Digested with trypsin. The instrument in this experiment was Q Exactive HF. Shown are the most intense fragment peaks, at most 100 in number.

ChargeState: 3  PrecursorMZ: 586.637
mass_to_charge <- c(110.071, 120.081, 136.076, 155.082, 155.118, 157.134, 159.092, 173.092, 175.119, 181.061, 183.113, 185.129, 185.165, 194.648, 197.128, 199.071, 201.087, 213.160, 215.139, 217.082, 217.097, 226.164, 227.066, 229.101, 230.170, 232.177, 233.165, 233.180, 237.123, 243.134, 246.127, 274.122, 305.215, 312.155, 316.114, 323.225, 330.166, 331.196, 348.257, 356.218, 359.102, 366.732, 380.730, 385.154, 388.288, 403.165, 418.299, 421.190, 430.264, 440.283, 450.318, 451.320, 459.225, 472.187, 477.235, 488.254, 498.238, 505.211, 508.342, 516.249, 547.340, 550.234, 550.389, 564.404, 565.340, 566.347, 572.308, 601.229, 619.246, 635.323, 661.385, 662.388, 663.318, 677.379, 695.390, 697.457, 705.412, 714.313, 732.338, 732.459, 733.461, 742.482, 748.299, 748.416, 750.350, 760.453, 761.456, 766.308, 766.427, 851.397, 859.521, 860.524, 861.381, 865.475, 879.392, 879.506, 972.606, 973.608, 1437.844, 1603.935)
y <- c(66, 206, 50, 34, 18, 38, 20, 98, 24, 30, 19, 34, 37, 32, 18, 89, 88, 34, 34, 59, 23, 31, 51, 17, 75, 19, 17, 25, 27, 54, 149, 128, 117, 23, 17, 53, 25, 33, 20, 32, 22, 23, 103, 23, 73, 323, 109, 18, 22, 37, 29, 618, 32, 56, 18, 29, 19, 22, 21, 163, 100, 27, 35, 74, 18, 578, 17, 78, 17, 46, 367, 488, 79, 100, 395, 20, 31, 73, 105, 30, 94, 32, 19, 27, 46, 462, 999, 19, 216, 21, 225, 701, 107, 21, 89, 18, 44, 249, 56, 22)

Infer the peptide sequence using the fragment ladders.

The precursor appears at m/z 586.637 with charge 3+; its neutral mass is 1756.889 Da.

From a start of water plus a proton (19.018), the y ions read from the C-terminal end:
y1 451.320: +432.302 = K(+304.21)
y2 566.347: +115.027 = D
y3 695.390: +129.043 = E
y4 766.427: +71.037 = A
y5 879.506: +113.079 = L/I
Remaining mass between the last y ion and MH+: 878.39 = an unread stretch

The b series is read from the N-terminus and starts from a proton (1.007):
b2 274.122: +273.115 = maybe C(+57.02) + L/I, or S + W; order not shown
b3 403.165: +129.043 = E
b4 516.249: +113.084 = L/I
b5 663.318: +147.069 = F
b6 750.350: +87.032 = S
b7 879.392: +129.042 = E

Combined: {273.115}ELFSELAEDK(tmtpro). These steps give only the mass of each gap. Mass does not tell L from I, so L stands for either.

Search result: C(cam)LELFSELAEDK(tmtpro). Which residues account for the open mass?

The gap of 273.115 is C(cam)L, calculated 273.115.
Its calculated mass is 1756.888 Da, and the precursor gives 1756.889.

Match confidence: firm
Matched peaks: imm. F (120.08); y1 2+ (226.16); a2 (246.13); b2 (274.12); whole tag (305.22); int. SEL-H2O (312.16); int. AED (316.11); int. SEL (330.17); int. LEL (356.22); b3-H2O (385.15); b3 (403.17); y1 (451.32); int. ELFS (477.24); a4 (488.25); b4-H2O (498.24); b4 (516.25); y2 (566.35); a5 (635.32); b5 (663.32); y3-H2O (677.38); y3 (695.39); b6-H2O (732.34); y4-H2O (748.42); b6 (750.35); y4 (766.43); a7 (851.40); b7-H2O (861.38); b7 (879.39); y5 (879.51)